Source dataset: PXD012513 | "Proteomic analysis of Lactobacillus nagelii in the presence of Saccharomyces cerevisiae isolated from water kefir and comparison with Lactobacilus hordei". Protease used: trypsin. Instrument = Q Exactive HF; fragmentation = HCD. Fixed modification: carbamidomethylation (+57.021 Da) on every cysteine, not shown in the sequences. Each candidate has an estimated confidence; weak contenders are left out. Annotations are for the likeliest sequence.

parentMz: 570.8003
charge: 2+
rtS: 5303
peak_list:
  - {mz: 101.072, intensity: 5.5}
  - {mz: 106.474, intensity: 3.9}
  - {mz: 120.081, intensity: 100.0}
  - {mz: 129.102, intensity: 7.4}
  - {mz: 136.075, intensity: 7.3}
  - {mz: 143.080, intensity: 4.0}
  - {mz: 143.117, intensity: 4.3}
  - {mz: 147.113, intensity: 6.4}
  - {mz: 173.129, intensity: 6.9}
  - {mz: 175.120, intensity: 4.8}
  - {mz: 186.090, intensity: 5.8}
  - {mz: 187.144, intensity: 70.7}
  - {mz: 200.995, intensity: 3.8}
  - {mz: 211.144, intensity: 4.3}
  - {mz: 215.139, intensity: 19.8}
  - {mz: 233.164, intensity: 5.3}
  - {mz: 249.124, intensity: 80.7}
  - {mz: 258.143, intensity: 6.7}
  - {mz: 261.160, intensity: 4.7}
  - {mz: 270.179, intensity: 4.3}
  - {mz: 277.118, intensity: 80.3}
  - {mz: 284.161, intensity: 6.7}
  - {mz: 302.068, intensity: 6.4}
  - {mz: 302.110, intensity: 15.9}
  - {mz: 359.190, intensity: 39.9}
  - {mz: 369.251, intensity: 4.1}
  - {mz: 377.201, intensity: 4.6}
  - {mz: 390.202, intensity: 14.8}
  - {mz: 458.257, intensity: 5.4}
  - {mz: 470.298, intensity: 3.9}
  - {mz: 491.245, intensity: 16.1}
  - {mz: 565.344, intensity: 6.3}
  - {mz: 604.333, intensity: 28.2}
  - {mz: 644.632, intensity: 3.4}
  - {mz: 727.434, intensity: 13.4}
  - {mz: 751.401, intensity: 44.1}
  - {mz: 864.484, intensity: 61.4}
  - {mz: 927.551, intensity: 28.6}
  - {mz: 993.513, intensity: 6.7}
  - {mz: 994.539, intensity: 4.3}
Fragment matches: 147.113 -> y1 | 377.201 -> y3 | 491.245 -> y4 | 604.333 -> y5 | 751.401 -> y6 | 864.484 -> y7 | 993.513 -> y8 | 277.118 -> b2 | 390.202 -> b3 | 129.102 -> y1-H2O | 258.143 -> y2-H2O | 359.190 -> y3-H2O | 249.124 -> a2 | 233.164 -> int. LF-CO | 261.160 -> int. LF | 120.081 -> imm F
Putative peptide: FELFLNTEK
Reliability: confident, 99%
Mods: none | Chemical formula: C54H81N11O16 | Explained intensity: 68% | Cleavages seen: 7 of 8 | Order taken from the database: T7-E8